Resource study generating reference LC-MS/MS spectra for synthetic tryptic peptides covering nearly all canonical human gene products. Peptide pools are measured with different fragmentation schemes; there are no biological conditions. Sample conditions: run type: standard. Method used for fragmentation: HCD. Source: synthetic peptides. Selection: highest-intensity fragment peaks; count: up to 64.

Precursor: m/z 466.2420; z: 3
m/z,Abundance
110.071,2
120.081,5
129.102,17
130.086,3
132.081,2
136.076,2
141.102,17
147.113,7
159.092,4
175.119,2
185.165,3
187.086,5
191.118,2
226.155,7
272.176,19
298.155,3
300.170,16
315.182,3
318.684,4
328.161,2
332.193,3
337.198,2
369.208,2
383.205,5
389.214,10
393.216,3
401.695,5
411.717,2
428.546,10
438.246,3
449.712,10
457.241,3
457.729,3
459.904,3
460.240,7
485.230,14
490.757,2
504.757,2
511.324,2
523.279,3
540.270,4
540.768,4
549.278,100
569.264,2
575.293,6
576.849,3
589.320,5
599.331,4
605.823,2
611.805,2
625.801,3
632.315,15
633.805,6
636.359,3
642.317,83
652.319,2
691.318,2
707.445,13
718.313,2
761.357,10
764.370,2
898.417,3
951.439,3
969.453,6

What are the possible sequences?
LWKAHEGWGGGAK
Reliability: 99%

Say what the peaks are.
m/z 110.071: immonium H
m/z 129.102: y1-18
m/z 130.086: y1-17
m/z 147.113: y1
m/z 159.092: immonium W
m/z 272.176: a2
m/z 300.170: b2
m/z 315.182: int. WK
m/z 318.684: b5^2+
m/z 332.193: y4
m/z 337.198: int. KAH
m/z 383.205: b6^2+
m/z 389.214: y5
m/z 411.717: b7^2+
m/z 428.546: y12^3+
m/z 449.712: y9^2+
m/z 460.240: precursor-18^3+
m/z 485.230: y10^2+
m/z 504.757: b8^2+
m/z 523.279: int. WKAH
m/z 540.270: y11-18^2+
m/z 540.768: y11-17^2+
m/z 549.278: y11^2+
m/z 575.293: y6
m/z 625.801: b12^2+
m/z 632.315: y7
m/z 633.805: y12-17^2+
m/z 636.359: b5
m/z 642.317: y12^2+
m/z 761.357: y8
m/z 898.417: y9
m/z 951.439: y10-18
m/z 969.453: y10